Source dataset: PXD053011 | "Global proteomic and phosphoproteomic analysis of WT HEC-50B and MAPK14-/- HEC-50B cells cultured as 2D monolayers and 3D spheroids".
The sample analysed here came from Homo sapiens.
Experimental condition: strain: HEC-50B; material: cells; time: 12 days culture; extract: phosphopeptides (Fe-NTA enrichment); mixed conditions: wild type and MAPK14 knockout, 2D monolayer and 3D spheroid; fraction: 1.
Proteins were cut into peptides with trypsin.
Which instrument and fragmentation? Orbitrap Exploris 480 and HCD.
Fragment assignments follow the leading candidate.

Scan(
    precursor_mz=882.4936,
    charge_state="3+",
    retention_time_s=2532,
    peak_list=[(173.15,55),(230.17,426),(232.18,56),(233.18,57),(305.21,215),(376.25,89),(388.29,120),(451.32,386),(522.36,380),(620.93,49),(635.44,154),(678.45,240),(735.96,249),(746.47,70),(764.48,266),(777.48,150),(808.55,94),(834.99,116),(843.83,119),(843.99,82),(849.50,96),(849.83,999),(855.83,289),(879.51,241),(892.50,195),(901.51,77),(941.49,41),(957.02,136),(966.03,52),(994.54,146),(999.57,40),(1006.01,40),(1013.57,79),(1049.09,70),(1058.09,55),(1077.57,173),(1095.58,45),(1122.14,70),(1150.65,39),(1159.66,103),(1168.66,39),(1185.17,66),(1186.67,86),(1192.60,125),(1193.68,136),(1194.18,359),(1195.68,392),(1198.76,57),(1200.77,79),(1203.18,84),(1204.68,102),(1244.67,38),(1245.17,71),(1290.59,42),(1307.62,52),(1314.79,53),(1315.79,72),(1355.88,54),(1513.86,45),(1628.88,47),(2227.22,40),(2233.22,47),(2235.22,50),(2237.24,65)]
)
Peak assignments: 451.32 (y1 +K(tmtpro)), 522.36 (y2 +A), 635.44 (y3 +I), 764.48 (y4 +E), 879.51 (y5 +D), 994.54 (y6 +D), 376.25 (b1 +(tmtpro)-A), 808.55 (b2 +K(tmtpro)), 620.93 (b3^2 +K(tmtpro)), 1355.88 (b4 +D), 678.45 (b4^2), 735.96 (b5^2 +D), 941.49 (b8^2 +T(ph)DD), 1006.01 (b9^2 +E), 746.47 (y4-H2O), 1077.57 (y7-H3PO4), 1192.60 (y8-H3PO4), 1307.62 (y9-H3PO4), 777.48 (b6-H3PO4^2), 834.99 (b7-H3PO4^2), 892.50 (b8-H3PO4^2), 957.02 (b9-H3PO4^2), 1013.57 (b10-H3PO4^2), 1049.09 (b11-H3PO4^2), 849.83 (prec-H3PO4^3), 305.21 (cleaved tag)
Peptide: (tmtpro)-AK(tmtpro)K(tmtpro)DDT(ph)DDEIAK(tmtpro)
Assignment confidence: 99%
Calculated monoisotopic mass: 2644.4467 Da
Precursor error: +4.6 ppm
Share of listed intensity explained: 56%
Source protein: Calnexin (CANX, P27824)
Order not fixed by the main ion series: none